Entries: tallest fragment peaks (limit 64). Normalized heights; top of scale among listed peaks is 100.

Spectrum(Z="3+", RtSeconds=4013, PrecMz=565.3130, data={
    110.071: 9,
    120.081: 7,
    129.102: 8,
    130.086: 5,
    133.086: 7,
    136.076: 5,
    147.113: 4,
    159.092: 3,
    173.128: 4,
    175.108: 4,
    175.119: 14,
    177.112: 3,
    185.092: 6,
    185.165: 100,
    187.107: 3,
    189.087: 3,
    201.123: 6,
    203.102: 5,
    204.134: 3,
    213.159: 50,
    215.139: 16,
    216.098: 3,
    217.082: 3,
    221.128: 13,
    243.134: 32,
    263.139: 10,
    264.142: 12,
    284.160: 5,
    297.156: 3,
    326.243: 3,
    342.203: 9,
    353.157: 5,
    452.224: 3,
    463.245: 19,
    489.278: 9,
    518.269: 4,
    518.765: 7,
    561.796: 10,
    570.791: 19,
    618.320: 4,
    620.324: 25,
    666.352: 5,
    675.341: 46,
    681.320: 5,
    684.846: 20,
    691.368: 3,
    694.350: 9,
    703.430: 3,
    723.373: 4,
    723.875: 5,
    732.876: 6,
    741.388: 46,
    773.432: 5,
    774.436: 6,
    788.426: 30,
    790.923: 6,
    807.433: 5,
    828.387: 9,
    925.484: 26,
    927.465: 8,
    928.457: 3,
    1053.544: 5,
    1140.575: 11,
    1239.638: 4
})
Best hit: LVLEVSQHLGENTVR [firm, 99%]
PTMs: none | Error: +0.8 ppm | Backbone bonds with an ion: 12 of 14 | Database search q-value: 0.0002 | From protein: ATP synthase subunit beta (A0A0F7ST58) | Residues: 106-120 | Protein's organism: Phaffia rhodozyma | Measured neutral mass: 1692.917 Da | Residues whose order the peaks leave open: N12-V14
Assigned peaks: 185.165 -> a(2) | 213.159 -> b(2) | 675.341 -> y(6) | 741.388 -> y(13)²⁺ | 243.134 -> int(LE) | 788.426 -> y(7) | 925.484 -> y(8) | 620.324 -> y(11)²⁺ | 684.846 -> y(12)²⁺ | 570.791 -> y(10)²⁺ | 463.245 -> y(8)²⁺ | 215.139 -> int(LE-CO) | 175.119 -> y(1) | 1140.575 -> y(10) | 110.071 -> H immonium | 489.278 -> y(4) | 342.203 -> int(VLE) | 518.765 -> y(9)-NH3²⁺ | 790.923 -> y(14)²⁺ | 201.123 -> int(TV) | 732.876 -> y(13)-NH3²⁺ | 353.157 -> int(SQH) | 1053.544 -> y(9) | 518.269 -> y(9)-H2O²⁺ | 618.320 -> y(5) | 1239.638 -> y(11) | 173.128 -> int(TV-CO) | 216.098 -> int(SQ) | 187.107 -> int(VS) | 326.243 -> b(3) | 452.224 -> int(VSQH)

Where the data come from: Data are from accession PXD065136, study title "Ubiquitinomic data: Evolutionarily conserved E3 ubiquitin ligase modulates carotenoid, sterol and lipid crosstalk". Organism(s): Phaffia rhodozyma. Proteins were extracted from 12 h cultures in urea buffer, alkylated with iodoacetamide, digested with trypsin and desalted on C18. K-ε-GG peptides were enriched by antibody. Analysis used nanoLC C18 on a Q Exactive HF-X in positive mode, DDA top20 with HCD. Recorded for this sample: strain: CBS 6938; genotype: wild type; material: cells; time: 12 h culture; extract: K-ε-GG ubiquitin remnant peptide enrichment. Cleaved with trypsin. The mass spectrometer used was Q Exactive HF-X, with HCD as the fragmentation method.